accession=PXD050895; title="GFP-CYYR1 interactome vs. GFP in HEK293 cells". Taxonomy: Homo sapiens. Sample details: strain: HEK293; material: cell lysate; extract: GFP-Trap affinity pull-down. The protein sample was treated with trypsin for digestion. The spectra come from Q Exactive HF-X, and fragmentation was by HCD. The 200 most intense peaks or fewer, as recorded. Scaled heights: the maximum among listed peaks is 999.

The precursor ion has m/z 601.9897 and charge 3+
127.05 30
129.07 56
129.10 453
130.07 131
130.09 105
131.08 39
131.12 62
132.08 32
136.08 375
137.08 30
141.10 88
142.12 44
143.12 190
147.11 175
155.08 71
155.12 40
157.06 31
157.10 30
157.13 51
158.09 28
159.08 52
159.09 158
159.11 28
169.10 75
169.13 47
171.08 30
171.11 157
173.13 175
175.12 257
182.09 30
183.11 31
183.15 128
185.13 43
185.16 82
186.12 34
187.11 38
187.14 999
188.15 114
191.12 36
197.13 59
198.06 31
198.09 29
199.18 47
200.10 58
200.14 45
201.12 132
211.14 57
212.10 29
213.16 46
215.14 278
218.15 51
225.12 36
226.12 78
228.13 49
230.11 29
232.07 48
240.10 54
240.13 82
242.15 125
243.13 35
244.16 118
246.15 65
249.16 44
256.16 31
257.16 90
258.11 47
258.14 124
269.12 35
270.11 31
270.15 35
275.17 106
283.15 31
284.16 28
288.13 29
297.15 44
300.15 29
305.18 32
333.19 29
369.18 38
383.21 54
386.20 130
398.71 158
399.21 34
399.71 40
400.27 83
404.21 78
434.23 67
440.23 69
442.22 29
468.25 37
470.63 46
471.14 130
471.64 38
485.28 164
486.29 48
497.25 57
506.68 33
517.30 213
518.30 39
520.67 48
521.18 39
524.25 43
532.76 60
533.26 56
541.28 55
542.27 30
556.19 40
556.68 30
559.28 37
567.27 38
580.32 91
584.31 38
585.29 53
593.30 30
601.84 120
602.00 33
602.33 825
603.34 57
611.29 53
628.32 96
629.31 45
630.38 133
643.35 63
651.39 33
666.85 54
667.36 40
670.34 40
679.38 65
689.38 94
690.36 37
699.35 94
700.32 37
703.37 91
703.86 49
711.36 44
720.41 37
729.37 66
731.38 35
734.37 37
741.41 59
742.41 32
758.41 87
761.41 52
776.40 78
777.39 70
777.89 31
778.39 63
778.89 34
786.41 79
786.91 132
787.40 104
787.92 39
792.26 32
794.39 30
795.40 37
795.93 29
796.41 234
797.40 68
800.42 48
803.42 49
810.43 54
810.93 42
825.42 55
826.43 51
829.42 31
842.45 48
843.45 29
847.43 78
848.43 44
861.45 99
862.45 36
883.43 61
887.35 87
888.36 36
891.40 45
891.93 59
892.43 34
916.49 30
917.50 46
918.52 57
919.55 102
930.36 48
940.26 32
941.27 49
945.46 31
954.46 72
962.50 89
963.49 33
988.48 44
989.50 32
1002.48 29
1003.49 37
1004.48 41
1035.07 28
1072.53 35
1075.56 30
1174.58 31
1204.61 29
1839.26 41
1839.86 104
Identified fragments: 147.11 y1 +K, 275.17 y2 +Q, 404.21 y3 +E, 517.30 y4 +L, 630.38 y5 +I, 861.45 y7 +CQ, 962.50 y8 +T, 1075.56 y9 +L, 1204.61 y10 +E, 666.85 y11^2+ +K, 731.38 y12^2+ +E, 795.40 y13^2+ +Q, 215.14 b2 +TL, 729.37 b6, 842.45 b7 +L, 1174.58 b10 +TCQ, 829.42 b14^2+, 129.10 y1-H2O, 130.09 y1-NH3, 257.16 y2-H2O, 258.14 y2-NH3, 386.20 y3-H2O, 741.41 y6-NH3, 945.46 y8-NH3, 786.41 y13-H2O^2+, 786.91 y13-NH3^2+, 197.13 b2-H2O, 711.36 b6-H2O, 825.42 b7-NH3, 187.14 a2, 188.15 a2 M+1, 518.30 y4 M+1, 667.36 y11^2+ M+1, 742.41 y6-NH3 M+1, 787.40 y13-NH3^2+ M+1, 843.45 b7 M+1, 862.45 y7 M+1
Best candidate: TLQEKELTCQILEQK
Match confidence: 0.99
Alternatives: none in contention
Elemental formula: C77H134N20O27S; Theoretical neutral mass: 1802.9448 Da; Error: +1.4 ppm; Measured neutral mass: 1802.947 Da; Order not shown by the fragments: T1-L2, C9-Q10